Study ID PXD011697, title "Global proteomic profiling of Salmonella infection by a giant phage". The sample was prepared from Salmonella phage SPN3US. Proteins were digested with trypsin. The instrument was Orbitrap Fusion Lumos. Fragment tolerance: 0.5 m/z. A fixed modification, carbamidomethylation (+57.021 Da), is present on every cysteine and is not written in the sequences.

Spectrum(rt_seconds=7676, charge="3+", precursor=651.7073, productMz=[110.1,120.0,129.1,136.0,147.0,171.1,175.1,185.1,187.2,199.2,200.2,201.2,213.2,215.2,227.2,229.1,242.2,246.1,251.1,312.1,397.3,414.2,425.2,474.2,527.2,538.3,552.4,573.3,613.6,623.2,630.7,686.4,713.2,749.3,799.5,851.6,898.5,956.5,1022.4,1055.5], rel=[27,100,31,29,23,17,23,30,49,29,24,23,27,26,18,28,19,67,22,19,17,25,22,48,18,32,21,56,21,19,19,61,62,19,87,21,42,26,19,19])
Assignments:
* 175.1 = y1 +R
* 246.1 = y2 +A
* 474.2 = y4 +ID
* 573.3 = y5 +V
* 686.4 = y6 +L
* 799.5 = y7 +L
* 898.5 = y8 +V
* 215.2 = b2 +TL
* 414.2 = b4 +QA
* 527.2 = b5 +I
* 956.5 = b9
* 1055.5 = b10 +V
* 229.1 = y2-NH3
* 397.3 = b4-NH3
* 187.2 = a2
Candidates:
- TLQAIEDANVVLLVIDAR (confidence 99%)
Calculated monoisotopic mass: 1952.0942 Da | Precursor mass error: +3.0 ppm | Cleavages seen: 11 of 17 | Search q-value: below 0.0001 | Precursor neutral mass: 1952.100 Da